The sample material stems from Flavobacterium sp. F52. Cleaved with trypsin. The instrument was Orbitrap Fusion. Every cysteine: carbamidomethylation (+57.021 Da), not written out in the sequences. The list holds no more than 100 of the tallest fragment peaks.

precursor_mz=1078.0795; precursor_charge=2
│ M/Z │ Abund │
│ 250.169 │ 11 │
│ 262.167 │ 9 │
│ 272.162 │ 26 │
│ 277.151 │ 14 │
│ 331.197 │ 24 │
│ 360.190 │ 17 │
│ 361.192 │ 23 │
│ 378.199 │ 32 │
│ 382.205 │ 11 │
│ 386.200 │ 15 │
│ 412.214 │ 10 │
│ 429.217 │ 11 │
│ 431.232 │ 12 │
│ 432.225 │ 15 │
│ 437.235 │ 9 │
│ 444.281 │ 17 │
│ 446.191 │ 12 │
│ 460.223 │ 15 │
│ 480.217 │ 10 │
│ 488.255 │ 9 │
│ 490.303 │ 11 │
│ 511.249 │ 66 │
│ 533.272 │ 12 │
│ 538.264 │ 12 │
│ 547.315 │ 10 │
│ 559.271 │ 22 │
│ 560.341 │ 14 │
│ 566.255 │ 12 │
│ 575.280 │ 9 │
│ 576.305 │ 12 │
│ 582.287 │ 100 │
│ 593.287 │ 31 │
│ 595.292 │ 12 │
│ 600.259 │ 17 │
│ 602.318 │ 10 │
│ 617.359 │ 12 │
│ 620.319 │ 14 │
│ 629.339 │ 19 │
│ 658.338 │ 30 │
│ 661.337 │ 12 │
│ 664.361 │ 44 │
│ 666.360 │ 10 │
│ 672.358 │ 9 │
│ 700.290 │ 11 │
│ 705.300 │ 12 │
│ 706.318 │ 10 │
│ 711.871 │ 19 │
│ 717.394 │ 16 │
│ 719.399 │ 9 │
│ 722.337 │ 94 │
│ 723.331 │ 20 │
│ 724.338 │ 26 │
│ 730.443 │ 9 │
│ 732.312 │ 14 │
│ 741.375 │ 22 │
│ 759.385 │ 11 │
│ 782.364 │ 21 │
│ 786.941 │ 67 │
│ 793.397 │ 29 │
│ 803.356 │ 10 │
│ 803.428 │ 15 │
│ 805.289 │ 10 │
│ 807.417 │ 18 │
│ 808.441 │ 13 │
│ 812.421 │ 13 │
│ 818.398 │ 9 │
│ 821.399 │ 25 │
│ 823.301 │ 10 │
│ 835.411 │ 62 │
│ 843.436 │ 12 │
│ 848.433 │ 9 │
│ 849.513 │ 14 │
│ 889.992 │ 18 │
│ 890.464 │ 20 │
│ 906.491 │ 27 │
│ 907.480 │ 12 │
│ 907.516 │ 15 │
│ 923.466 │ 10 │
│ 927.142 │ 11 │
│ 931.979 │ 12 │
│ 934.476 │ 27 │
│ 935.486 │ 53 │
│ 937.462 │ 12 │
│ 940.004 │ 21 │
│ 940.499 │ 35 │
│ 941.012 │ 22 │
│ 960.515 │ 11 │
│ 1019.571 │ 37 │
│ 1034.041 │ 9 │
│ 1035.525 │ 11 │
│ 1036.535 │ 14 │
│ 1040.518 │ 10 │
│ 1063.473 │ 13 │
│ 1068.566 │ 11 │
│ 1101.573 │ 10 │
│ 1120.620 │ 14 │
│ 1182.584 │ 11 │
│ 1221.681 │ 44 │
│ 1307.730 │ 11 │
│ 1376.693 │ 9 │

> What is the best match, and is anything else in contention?
YLTSQEIVTTLIEGYISPK (99%)

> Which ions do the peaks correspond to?
277.15 is b2, 331.20 is y3, 360.19 is b3-H2O, 378.20 is b3, 444.28 is y4, 575.28 is b5-H2O, 593.29 is b5, 664.36 is y6, 705.30 is b6-NH3, 722.34 is b6, 793.40 is y7, 807.42 is a7, 818.40 is b7-NH3, 835.41 is b7, 906.49 is y8, 934.48 is b8, 940.00 is y17++, 940.50 is y17++ iso1, 1019.57 is y9, 1035.53 is b9, 1120.62 is y10, 1221.68 is y11

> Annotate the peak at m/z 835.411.
That's b7 at m/z 835.411, in other words the first 7 residues (YLTSQEI), charge 1+.

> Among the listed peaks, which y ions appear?
y3, y4, y6, y7, y8, y9, y10, y11 and y17.